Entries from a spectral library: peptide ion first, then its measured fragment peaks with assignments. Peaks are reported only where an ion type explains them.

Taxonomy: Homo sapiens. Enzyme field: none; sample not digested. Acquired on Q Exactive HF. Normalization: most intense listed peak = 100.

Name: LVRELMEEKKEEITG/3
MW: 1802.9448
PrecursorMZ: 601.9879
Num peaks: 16
159.0767 20 y2-H2O
177.0862 100 y2
185.1650 12 a2
595.9872 25 precursor-H2O 3+
611.3882 43 b5
628.8432 17 b10 2+
629.3508 22 b10 2+ iso1
676.3616 15 y6
693.3773 21 b11 2+
742.4346 34 b6
748.9006 18 b12-H2O 2+
757.8948 66 b12 2+
805.4326 21 b13-H2O 2+
814.4407 60 b13 2+
871.4598 42 b7
1000.5126 43 b8
Probability: 99%